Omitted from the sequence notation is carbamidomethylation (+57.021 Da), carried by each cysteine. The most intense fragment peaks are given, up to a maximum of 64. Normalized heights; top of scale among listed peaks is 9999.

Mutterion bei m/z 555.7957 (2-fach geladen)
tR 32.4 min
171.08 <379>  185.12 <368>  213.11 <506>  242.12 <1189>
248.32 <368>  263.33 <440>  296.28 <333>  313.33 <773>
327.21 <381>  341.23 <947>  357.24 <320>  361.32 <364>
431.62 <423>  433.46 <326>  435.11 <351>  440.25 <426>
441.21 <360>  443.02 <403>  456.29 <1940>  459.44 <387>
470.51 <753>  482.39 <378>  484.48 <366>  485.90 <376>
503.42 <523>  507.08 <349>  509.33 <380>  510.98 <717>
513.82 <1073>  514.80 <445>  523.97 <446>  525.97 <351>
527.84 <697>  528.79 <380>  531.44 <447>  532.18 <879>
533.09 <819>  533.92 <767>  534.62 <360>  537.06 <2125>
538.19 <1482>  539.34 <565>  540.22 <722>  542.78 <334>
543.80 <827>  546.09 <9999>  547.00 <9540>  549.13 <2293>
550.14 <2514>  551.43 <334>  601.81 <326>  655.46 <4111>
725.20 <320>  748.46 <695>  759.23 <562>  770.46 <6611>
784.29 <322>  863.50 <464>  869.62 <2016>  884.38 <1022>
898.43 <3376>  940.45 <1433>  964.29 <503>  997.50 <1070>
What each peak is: y2 +TK at 248.32; y5 +PYF at 655.46; y6 +D at 770.46; y7 +V at 869.62; y8 +A at 940.45; y9 +G at 997.50; b2 +LG at 171.08; b3 +A at 242.12; b4 +V at 341.23; b5 +D at 456.29; b8 +PYF at 863.50; y4-18 at 540.22; a4 at 313.33
Best candidate: LGAVDPYFTK - 0.99
Modified residues: none
Elemental formula: C53H79N11O15
Precursor error: +1.0 ppm
Cleavages seen: 6 of 9
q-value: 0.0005
Order not fixed by the main ion series: P6-F8, T9-K10

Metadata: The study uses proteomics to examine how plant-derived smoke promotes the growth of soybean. Sample conditions: organism: Glycine max (soybean). Proteins were subjected to digestion with trypsin. Instrument used: LTQ Orbitrap. Fragment tolerance: 0.5 m/z.